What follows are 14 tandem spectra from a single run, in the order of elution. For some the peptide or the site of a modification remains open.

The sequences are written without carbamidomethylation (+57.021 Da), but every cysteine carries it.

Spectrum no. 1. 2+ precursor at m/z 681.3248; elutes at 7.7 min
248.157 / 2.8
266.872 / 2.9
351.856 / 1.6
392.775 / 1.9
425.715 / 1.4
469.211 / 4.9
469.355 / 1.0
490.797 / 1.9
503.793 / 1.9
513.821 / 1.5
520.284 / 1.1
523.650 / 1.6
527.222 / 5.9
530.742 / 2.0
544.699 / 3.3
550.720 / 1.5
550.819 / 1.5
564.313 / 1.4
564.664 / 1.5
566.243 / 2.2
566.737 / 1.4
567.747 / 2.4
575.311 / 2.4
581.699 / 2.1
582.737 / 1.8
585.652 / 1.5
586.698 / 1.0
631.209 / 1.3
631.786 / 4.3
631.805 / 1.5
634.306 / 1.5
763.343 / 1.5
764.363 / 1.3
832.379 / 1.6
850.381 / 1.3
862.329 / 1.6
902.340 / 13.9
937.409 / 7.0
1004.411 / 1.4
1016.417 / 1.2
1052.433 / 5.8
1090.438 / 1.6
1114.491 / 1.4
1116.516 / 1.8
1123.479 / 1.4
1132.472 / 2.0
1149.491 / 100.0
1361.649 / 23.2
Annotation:
| m/z | ion |
|---|---|
| 248.157 | y2+ |
| 634.306 | y5+ |
| 763.343 | y6+ |
| 850.381 | y7+ |
| 937.409 | y8+ |
| 469.211 | y8++ |
| 1052.433 | y9+ |
| 1149.491 | y10+ |
| 631.786 | y11++ |
| 1114.491 | b10+ |
| 832.379 | y7-H2O+ |
| 1132.472 | y10-NH3+ |
| 566.243 | y10-H2O++ |
| 566.737 | y10-NH3++ |
| 631.209 | internal-PDSSED |
ID: VLPDSSEDRDTK (prob. 0.99)
Error: -8.8 ppm | Bond coverage: 8 of 11 | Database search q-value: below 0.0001 | Neutral mass: 1360.635 Da

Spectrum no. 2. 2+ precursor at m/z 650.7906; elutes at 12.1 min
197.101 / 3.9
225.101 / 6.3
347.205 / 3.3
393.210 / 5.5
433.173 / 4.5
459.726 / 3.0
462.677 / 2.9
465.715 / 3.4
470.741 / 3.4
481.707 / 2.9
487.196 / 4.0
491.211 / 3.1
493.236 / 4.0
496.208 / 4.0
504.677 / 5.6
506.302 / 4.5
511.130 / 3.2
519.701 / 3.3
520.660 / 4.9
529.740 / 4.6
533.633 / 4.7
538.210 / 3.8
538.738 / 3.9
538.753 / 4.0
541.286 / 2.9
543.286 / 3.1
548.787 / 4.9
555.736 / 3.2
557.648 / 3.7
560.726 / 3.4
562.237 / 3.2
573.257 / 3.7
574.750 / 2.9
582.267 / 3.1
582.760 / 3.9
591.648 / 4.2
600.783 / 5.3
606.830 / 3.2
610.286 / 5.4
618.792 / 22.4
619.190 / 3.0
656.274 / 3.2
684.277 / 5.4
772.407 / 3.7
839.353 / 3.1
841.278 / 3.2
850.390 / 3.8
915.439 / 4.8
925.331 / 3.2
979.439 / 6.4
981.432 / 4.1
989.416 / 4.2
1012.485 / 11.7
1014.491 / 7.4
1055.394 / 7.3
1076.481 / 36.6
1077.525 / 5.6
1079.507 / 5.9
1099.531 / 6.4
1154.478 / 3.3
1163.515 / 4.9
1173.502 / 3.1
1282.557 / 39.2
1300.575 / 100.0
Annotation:
| m/z | ion |
|---|---|
| 393.210 | y3+ |
| 850.390 | y7+ |
| 979.439 | y8+ |
| 1076.481 | y9+ |
| 538.753 | y9++ |
| 1163.515 | y10+ |
| 582.267 | y10++ |
| 225.101 | b2+ |
| 1055.394 | b9+ |
| 1154.478 | b10+ |
| 491.211 | y4-NH3+ |
| 915.439 | y8-CH4SO+ |
| 481.707 | y8-NH3++ |
| 1012.485 | y9-CH4SO+ |
| 529.740 | y9-H2O++ |
| 573.257 | y10-H2O++ |
| 519.701 | b9-NH3++ |
| 197.101 | a2+ |
| 618.792 | precursor-CH4SO++ |
| 1300.575 | precursor+ |
| 684.277 | internal-PENLDD |
ID: HSPENLDDM(+15.99)VK (prob. 0.99)
Error: -7.6 ppm | Bond coverage: 7 of 10 | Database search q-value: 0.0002 | Neutral mass: 1299.567 Da

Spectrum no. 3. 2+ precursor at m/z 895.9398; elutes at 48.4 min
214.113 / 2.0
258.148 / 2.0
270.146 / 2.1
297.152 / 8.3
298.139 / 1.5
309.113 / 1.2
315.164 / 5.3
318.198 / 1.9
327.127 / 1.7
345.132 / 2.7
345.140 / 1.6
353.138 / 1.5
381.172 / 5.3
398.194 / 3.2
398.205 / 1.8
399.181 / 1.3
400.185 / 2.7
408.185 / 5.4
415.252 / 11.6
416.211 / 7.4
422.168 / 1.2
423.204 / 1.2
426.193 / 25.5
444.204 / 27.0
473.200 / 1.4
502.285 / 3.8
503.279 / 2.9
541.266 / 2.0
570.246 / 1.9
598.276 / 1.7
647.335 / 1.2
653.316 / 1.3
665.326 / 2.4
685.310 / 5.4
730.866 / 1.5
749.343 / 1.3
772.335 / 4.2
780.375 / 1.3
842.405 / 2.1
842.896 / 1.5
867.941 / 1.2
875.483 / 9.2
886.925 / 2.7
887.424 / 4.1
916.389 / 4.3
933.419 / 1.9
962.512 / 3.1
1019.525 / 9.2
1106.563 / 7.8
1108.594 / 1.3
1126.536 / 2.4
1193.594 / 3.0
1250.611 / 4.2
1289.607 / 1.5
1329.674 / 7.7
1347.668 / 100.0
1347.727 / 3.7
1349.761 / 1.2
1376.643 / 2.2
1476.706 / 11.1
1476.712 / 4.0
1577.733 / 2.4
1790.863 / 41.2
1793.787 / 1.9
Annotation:
| m/z | ion |
|---|---|
| 1193.594 | y13+ |
| 1250.611 | y14+ |
| 1347.668 | y15+ |
| 1476.712 | y16+ |
| 541.266 | b4+ |
| 780.375 | b16++ |
| 1329.674 | y15-H2O+ |
| 665.326 | y15-H2O++ |
| 886.925 | precursor-H2O++ |
| 887.424 | precursor-NH3++ |
| 297.152 | internal-NLS-H2O |
| 315.164 | internal-NLS |
| 381.172 | internal-EPGP |
ID: WKEPGPGGPQNLSGPGGR (prob. 0.90)
Error: -11.7 ppm | Bond coverage: 5 of 17 | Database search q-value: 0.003 | Neutral mass: 1789.865 Da

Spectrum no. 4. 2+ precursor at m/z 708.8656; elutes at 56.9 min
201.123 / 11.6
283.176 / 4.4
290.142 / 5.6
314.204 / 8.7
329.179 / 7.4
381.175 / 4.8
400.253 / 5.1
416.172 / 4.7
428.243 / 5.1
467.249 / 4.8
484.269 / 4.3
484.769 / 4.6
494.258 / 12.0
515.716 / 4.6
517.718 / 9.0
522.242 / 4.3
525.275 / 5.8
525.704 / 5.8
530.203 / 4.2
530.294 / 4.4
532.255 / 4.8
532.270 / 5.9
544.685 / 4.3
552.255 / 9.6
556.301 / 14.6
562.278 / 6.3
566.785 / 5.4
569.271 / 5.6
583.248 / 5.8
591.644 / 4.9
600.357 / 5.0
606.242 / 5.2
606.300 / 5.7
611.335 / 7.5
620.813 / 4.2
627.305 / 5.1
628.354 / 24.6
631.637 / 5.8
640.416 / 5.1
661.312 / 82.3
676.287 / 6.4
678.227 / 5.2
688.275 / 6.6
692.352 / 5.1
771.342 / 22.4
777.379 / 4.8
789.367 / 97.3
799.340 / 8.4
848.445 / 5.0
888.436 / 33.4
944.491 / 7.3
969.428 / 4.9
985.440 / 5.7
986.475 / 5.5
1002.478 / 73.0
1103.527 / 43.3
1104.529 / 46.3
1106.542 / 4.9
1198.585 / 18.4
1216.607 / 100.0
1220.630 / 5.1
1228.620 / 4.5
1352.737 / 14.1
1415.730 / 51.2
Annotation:
| m/z | ion |
|---|---|
| 290.142 | y2+ |
| 532.270 | y4+ |
| 661.312 | y5+ |
| 789.367 | y6+ |
| 888.436 | y7+ |
| 1002.478 | y8+ |
| 1103.527 | y9+ |
| 1216.607 | y10+ |
| 201.123 | b2+ |
| 314.204 | b3+ |
| 628.354 | b6+ |
| 985.440 | y8-NH3+ |
| 1198.585 | y10-H2O+ |
| 611.335 | b6-NH3+ |
| 329.179 | internal-LTN |
| 1104.529 | y9+ isotope |
ID: TVLTNVQEELDR (prob. 0.99)
Error: -6.3 ppm | Bond coverage: 8 of 11 | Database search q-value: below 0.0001 | Neutral mass: 1415.717 Da

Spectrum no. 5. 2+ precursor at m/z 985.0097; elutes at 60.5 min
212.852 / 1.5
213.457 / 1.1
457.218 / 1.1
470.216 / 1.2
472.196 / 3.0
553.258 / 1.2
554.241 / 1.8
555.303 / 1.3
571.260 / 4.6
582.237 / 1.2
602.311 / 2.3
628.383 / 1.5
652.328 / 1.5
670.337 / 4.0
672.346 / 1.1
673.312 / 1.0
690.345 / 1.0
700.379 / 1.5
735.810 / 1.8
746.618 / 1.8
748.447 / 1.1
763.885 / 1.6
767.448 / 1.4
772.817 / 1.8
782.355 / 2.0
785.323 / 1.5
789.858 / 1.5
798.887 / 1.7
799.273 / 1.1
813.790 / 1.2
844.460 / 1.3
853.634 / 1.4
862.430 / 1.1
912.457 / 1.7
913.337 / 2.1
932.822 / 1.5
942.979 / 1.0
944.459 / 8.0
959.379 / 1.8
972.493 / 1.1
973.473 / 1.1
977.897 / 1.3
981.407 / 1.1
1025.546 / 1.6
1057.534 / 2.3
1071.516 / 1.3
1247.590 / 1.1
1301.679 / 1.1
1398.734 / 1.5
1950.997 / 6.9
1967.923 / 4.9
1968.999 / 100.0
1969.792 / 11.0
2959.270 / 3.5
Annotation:
| m/z | ion |
|---|---|
| 602.311 | y5+ |
| 944.459 | y9+ |
| 1057.534 | y10+ |
| 1398.734 | y13+ |
| 472.196 | b4+ |
| 571.260 | b5+ |
| 670.337 | b6+ |
| 912.457 | b8+ |
| 1025.546 | b9+ |
| 553.258 | b5-H2O+ |
| 554.241 | b5-NH3+ |
| 652.328 | b6-H2O+ |
| 782.355 | b7-NH3+ |
| 1968.999 | precursor+ |
ID: EEVNVVEILPSASPDDKK (prob. 0.90)
Error: -0.2 ppm | Bond coverage: 6 of 17 | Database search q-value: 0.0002 | Neutral mass: 1968.005 Da

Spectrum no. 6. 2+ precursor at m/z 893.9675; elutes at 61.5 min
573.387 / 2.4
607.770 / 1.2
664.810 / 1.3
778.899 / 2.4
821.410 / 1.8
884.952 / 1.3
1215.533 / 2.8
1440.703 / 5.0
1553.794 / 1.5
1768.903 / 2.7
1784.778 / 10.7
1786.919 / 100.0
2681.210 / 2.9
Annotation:
| m/z | ion |
|---|---|
| 573.387 | y5+ |
| 607.770 | b10++ |
| 1440.703 | b12+ |
| 1553.794 | b13+ |
| 884.952 | precursor-H2O++ |
ID: VESDREHFVDLLLSK (prob. 0.60)
Neutral mass: 1785.920 Da

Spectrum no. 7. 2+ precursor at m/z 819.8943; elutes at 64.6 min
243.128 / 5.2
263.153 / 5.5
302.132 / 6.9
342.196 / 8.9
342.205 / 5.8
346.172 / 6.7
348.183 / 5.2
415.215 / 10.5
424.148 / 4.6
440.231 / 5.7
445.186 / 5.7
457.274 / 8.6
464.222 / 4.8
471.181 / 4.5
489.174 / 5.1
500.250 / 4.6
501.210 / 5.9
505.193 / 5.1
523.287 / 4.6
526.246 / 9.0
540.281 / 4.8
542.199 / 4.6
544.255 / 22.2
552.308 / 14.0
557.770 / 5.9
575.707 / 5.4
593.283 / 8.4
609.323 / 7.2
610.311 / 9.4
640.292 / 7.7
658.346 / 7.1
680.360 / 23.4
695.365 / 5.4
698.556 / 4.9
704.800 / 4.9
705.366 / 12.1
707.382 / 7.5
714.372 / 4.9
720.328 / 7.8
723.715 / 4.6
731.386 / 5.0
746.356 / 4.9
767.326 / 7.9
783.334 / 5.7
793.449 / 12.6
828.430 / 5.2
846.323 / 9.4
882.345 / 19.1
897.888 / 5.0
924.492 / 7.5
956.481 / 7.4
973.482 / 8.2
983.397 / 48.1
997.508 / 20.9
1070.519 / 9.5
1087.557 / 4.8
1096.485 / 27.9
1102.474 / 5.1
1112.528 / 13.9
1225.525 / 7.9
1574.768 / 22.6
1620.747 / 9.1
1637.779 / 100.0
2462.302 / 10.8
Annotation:
| m/z | ion |
|---|---|
| 552.308 | y4+ |
| 680.360 | y5+ |
| 793.449 | y6+ |
| 997.508 | y8+ |
| 1112.528 | y9+ |
| 846.323 | b7+ |
| 346.172 | b3-H2O+ |
ID: LSYYDGM(+15.99)IQLTYR (prob. 0.90)
Error: -1.2 ppm | Bond coverage: 5 of 12 | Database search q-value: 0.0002 | Neutral mass: 1637.774 Da

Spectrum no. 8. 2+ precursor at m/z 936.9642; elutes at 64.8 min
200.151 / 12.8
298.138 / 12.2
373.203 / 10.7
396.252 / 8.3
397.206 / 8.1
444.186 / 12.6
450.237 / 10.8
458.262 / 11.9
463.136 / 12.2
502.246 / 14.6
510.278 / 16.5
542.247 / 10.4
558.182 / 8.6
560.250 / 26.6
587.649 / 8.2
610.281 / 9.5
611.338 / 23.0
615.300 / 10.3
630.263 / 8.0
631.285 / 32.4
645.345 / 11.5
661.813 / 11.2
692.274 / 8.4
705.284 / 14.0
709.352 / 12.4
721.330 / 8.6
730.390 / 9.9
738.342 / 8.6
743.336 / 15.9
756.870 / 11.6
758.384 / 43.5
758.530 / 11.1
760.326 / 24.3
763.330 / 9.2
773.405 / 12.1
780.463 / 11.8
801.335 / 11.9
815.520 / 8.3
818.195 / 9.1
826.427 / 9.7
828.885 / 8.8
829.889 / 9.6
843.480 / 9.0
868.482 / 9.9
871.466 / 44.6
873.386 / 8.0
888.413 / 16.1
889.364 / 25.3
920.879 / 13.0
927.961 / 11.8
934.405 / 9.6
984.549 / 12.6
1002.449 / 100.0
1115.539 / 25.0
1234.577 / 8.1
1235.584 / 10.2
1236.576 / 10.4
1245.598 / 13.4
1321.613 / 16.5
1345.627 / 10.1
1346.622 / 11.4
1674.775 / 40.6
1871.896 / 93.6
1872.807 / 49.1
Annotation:
| m/z | ion |
|---|---|
| 373.203 | y3+ |
| 502.246 | y4+ |
| 631.285 | y5+ |
| 760.326 | y6+ |
| 889.364 | y7+ |
| 1002.449 | y8+ |
| 1115.539 | y9+ |
| 1345.627 | y11+ |
| 1674.775 | y14+ |
| 758.384 | b7+ |
| 871.466 | b8+ |
| 984.549 | b9+ |
| 828.885 | y14-H2O++ |
| 611.338 | b6-H2O+ |
| 730.390 | a7+ |
| 927.961 | precursor-H2O++ |
| 1346.622 | y11+ isotope |
ID: VVISETEILEEEEEPK (prob. 0.99)
Error: -6.0 ppm | Bond coverage: 9 of 15 | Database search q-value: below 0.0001 | Neutral mass: 1871.914 Da

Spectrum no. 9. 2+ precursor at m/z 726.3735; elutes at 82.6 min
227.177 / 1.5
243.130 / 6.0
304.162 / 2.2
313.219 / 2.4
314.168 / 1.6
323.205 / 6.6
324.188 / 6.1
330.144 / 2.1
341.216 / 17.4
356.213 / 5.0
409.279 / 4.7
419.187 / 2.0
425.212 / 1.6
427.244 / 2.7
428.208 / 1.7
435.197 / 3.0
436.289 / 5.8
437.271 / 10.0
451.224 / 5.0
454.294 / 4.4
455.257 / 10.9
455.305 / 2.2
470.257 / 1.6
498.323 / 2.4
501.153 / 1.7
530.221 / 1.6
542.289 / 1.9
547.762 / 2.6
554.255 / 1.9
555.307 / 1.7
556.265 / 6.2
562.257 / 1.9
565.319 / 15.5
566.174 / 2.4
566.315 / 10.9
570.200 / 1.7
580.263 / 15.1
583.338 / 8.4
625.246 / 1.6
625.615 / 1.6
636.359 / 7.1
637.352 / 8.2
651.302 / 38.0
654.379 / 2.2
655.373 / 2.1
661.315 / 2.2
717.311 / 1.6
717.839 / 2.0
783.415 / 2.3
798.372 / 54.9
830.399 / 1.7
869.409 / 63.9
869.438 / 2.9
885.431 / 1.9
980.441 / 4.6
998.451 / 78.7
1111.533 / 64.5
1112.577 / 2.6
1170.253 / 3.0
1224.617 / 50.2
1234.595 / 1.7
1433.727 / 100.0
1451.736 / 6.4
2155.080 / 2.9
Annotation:
| m/z | ion |
|---|---|
| 304.162 | y2+ |
| 451.224 | y3+ |
| 580.263 | y4+ |
| 651.302 | y5+ |
| 798.372 | y6+ |
| 869.409 | y7+ |
| 998.451 | y8+ |
| 1111.533 | y9+ |
| 556.265 | y9++ |
| 1224.617 | y10+ |
| 341.216 | b3+ |
| 454.294 | b4+ |
| 583.338 | b5+ |
| 654.379 | b6+ |
| 562.257 | y4-H2O+ |
| 980.441 | y8-H2O+ |
| 547.762 | y9-NH3++ |
| 323.205 | b3-H2O+ |
| 324.188 | b3-NH3+ |
| 436.289 | b4-H2O+ |
| 437.271 | b4-NH3+ |
| 566.315 | b5-NH3+ |
| 636.359 | b6-H2O+ |
| 637.352 | b6-NH3+ |
| 313.219 | a3+ |
| 1451.736 | precursor+ |
| 243.130 | internal-LE |
| 314.168 | internal-LEA |
| 356.213 | internal-ILE |
| 419.187 | internal-EAFA |
ID: QVILEAFAEFER (prob. 0.99)
Error: -9.1 ppm | Bond coverage: 9 of 11 | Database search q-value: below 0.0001 | Neutral mass: 1450.732 Da

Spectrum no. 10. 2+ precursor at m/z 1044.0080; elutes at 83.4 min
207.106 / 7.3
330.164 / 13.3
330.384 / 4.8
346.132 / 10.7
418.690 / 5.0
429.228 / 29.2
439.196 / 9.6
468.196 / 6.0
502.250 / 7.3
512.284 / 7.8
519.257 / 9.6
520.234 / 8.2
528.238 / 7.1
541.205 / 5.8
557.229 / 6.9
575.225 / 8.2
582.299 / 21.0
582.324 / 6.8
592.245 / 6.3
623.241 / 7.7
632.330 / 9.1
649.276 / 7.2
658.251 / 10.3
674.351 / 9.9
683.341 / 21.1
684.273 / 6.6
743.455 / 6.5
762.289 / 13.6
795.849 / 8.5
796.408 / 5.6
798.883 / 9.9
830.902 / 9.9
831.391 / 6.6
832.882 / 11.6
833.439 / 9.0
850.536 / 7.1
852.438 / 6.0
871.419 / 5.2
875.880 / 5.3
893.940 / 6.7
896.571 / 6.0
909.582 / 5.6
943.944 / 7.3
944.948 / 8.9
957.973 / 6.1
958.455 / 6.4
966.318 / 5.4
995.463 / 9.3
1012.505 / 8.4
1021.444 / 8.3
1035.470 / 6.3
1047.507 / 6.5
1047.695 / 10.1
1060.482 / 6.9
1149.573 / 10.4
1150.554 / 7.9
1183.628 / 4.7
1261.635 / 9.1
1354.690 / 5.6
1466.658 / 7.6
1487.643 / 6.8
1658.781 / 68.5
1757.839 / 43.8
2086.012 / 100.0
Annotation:
| m/z | ion |
|---|---|
| 582.299 | y4+ |
| 683.341 | y5+ |
| 1658.781 | y14+ |
| 1757.839 | y15+ |
| 943.944 | y16++ |
| 330.164 | b3+ |
| 429.228 | b4+ |
| 1035.470 | precursor-NH3++ |
ID: TVEVPM(+15.99)M(+15.99)SIGDLVTPYFR (prob. 0.90)
Error: -4.8 ppm | Bond coverage: 5 of 17 | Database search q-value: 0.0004 | Neutral mass: 2086.001 Da

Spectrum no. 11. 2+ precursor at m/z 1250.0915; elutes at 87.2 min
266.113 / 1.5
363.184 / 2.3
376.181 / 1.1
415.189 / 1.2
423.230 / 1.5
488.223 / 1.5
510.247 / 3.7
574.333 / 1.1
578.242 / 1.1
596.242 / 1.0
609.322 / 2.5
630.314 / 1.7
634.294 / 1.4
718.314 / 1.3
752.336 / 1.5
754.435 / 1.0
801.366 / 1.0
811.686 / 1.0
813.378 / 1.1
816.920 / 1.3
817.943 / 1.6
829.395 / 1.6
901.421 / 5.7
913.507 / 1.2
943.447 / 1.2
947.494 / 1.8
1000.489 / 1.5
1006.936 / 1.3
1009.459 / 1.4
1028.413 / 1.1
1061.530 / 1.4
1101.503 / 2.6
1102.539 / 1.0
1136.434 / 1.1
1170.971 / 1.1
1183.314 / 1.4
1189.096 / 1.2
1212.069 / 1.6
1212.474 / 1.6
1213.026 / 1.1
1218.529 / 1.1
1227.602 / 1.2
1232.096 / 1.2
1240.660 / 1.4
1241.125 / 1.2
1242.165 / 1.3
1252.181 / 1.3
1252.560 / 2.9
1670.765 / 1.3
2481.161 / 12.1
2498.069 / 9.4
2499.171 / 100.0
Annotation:
| m/z | ion |
|---|---|
| 363.184 | y3+ |
| 510.247 | y4+ |
| 609.322 | y5+ |
| 901.421 | y7+ |
| 1000.489 | y8+ |
| 1670.765 | y14+ |
| 829.395 | b8+ |
| 943.447 | b9+ |
| 2499.171 | precursor+ |
ID: AQVNTSDLNEELGQVEYVFTDK (prob. 0.90)
Error: -5.1 ppm | Bond coverage: 7 of 21 | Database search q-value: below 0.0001 | Neutral mass: 2498.168 Da

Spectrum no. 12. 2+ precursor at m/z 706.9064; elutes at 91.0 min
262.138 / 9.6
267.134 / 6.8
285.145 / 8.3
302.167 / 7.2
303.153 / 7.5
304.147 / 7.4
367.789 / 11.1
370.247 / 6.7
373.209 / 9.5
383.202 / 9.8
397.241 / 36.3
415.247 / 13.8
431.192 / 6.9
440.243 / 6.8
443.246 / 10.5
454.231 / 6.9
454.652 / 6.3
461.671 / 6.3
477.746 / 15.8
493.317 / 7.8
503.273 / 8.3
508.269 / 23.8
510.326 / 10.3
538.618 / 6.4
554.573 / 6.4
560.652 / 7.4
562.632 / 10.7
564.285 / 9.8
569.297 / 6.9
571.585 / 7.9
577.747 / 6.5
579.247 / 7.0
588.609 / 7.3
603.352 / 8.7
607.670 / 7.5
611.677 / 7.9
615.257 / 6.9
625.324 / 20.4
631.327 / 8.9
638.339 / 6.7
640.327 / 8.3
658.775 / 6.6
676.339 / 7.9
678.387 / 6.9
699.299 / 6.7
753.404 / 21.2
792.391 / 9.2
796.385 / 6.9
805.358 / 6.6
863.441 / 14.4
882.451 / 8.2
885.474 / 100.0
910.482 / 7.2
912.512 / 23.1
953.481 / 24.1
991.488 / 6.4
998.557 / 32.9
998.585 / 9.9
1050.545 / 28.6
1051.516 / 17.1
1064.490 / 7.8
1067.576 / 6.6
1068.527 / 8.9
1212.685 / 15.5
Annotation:
| m/z | ion |
|---|---|
| 503.273 | y5+ |
| 885.474 | y8+ |
| 998.557 | y9+ |
| 1212.685 | y11+ |
| 415.247 | b4+ |
| 397.241 | b4-H2O+ |
| 510.326 | b5-H2O+ |
| 383.202 | internal-PWV |
| 625.324 | internal-PWVEL |
ID: SILTLPWVELGGK (prob. 0.90)
Error: -6.5 ppm | Bond coverage: 4 of 12 | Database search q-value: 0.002 | Neutral mass: 1411.798 Da

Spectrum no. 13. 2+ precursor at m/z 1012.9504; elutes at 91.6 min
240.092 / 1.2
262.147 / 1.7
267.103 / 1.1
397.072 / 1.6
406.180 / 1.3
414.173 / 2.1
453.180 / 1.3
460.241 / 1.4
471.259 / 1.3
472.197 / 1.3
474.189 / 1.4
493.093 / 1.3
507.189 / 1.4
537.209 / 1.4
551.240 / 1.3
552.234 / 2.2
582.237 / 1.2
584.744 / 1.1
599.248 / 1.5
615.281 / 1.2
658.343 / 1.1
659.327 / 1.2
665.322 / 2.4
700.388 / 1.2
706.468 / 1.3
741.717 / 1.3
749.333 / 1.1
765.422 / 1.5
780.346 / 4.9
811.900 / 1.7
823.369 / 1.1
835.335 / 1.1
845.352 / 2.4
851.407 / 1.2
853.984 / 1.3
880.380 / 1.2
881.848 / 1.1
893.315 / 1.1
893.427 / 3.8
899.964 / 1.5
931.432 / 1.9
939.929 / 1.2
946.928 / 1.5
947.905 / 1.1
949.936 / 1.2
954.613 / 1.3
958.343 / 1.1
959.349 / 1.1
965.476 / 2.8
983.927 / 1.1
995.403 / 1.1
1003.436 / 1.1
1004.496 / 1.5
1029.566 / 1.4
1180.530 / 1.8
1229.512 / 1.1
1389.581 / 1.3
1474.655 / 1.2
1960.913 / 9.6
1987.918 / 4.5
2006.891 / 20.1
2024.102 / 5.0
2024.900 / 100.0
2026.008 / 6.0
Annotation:
| m/z | ion |
|---|---|
| 552.234 | y4+ |
| 665.322 | y5+ |
| 780.346 | y6+ |
| 893.427 | y7+ |
| 267.103 | b2+ |
| 414.173 | b3+ |
| 599.248 | b6+ |
| 845.352 | b8+ |
| 453.180 | b4-H2O+ |
| 2024.900 | precursor+ |
ID: EHFGGAM(+15.99)VWTLDLDDFR (prob. 0.90)
Error: -11.6 ppm | Bond coverage: 8 of 16 | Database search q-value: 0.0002 | Neutral mass: 2023.886 Da

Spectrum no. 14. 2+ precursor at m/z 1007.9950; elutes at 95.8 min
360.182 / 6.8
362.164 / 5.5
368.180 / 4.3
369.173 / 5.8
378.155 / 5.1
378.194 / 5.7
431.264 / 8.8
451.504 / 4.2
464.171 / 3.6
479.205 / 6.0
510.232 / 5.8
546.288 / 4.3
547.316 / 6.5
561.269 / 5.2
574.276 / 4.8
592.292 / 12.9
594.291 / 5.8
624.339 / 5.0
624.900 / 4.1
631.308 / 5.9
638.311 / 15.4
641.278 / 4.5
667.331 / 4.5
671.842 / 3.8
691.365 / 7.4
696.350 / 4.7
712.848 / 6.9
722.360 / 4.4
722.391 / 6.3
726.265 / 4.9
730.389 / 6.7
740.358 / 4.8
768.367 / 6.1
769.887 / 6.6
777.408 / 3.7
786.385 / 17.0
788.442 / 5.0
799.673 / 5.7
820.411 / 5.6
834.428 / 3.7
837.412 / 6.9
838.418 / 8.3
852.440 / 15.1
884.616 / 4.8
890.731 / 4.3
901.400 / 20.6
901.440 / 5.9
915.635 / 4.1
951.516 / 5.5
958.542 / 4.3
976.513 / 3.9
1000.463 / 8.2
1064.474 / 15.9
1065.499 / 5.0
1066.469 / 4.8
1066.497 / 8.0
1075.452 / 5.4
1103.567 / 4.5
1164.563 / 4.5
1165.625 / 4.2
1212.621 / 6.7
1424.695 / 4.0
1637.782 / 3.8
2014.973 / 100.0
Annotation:
| m/z | ion |
|---|---|
| 786.385 | y6+ |
| 1064.474 | y8+ |
| 1637.782 | y13+ |
| 378.194 | b3+ |
| 592.292 | b5+ |
| 852.440 | b7+ |
| 951.516 | b8+ |
| 722.391 | y6-CH4SO+ |
| 837.412 | y7-CH4SO+ |
| 1212.621 | y10-CH4SO+ |
| 574.276 | b5-H2O+ |
| 834.428 | b7-H2O+ |
| 2014.973 | precursor+ |
ID: LTYVDFLVYDVLDM(+15.99)HR (prob. 0.90)
Error: -5.7 ppm | Bond coverage: 5 of 15 | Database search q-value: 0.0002 | Neutral mass: 2013.975 Da

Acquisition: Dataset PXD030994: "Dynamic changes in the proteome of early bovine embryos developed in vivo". Sample from Bos taurus. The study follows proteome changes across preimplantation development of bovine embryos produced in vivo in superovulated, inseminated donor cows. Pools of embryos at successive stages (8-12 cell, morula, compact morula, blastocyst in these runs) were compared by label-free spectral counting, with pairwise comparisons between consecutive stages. The sample: strain: Holstein (donor dams); material: pooled embryos; setting: developed in vivo; time: 8-12 cell stage. The proteins had been digested by trypsin. Instrument: timsTOF Pro.